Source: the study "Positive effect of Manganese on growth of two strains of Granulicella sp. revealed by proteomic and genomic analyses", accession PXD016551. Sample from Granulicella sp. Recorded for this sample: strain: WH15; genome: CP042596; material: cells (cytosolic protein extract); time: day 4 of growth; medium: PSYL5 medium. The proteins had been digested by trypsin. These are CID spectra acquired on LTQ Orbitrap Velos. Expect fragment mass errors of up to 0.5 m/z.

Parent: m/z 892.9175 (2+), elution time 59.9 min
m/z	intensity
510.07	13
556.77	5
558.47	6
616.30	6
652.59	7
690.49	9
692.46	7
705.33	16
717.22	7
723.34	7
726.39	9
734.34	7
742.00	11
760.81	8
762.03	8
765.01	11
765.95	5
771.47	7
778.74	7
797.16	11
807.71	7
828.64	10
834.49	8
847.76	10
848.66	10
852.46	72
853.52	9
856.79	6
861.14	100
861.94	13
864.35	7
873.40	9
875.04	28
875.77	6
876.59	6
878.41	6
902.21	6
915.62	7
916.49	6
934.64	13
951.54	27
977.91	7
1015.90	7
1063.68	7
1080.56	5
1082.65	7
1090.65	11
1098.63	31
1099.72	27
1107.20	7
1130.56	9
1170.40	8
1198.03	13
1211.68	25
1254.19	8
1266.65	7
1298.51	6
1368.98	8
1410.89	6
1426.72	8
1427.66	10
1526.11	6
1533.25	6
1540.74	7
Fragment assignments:
705.33: y6
834.49: b7
852.46: y7
853.52: y7 M+1
915.62: b8-H2O
951.54: y8
1063.68: b9-NH3
1098.63: y9
1211.68: y10
1426.72: y12
1540.74: y13
Candidate peptides:
1) M(ox)PNQSLFVFTEGNER (confident, 99%)
Molecular formula: C77H117N21O26S; Mass error: +0.3 ppm; Matched intensity: 28%; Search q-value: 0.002; Order not shown by the fragments: M1-P2, Q4-S5, T10-R15